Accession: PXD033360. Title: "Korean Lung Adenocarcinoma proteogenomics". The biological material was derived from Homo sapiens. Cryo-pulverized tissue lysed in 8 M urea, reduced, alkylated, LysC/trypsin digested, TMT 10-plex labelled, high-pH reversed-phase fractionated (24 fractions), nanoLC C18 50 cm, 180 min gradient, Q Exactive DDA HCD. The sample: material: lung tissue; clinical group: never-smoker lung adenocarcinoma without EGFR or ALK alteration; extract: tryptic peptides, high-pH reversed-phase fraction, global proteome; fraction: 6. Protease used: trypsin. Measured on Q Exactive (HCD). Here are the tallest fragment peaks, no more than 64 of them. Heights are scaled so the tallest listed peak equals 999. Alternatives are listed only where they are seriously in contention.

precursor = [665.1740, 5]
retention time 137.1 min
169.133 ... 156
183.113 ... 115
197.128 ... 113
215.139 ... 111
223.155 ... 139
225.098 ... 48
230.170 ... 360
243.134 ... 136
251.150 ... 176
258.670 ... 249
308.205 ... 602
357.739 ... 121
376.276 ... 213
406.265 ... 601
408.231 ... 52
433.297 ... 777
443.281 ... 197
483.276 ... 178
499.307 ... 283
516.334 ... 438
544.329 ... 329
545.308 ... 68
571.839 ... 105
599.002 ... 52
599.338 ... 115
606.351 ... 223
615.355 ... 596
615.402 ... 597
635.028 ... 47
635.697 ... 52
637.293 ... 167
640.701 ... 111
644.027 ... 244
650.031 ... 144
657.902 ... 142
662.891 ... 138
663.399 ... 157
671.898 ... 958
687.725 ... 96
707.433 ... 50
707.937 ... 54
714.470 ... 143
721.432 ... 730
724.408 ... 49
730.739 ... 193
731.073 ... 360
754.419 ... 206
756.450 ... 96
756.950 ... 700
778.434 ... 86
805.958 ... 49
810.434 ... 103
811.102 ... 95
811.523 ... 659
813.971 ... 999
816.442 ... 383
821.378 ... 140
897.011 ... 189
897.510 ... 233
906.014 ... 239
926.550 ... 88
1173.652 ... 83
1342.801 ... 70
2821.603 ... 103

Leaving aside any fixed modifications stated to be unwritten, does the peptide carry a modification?
Yep: a TMT 6/10/11-plex tag on the N-terminus, oxidation on M25 and a TMT 6/10/11-plex tag on K27.

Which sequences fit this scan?
- (+229.16)-VTDRNITLSLVANPSHLEAADPVVM(+15.99)GK(+229.16), 90%

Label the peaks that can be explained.
y1 376.276, y2 433.297, b3 545.308, b5^2+ 408.231, b8^2+ 571.839, b9^2+ 615.355, b10^2+ 671.898, b11^2+ 721.432, b12^2+ 756.950, b13^2+ 813.971, b15^2+ 906.014, b16^3+ 650.031, b17^3+ 687.725, b18^3+ 730.739, b19^3+ 754.419, b21^3+ 816.442, y3-CH4SO 516.334, y4-CH4SO 615.402, y5-CH4SO 714.470, y6-CH4SO 811.523, y7-CH4SO 926.550, b9-H2O^2+ 606.351, b10-H2O^2+ 662.891, b15-H2O^2+ 897.011, PV-CO internal 169.133, PV internal 197.128, IT internal 215.139, HL-CO internal 223.155, SH internal 225.098, LE internal 243.134, HL internal 251.150, intact tag 230.170, b10-H2O^2+ iso1 663.399, b18^3+ iso1 731.073, b15-H2O^2+ iso1 897.510

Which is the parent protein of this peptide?
2-oxoglutarate dehydrogenase complex component E1 (OGDH, Q02218), residues 361 to 387.

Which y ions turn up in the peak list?
y1 and y2.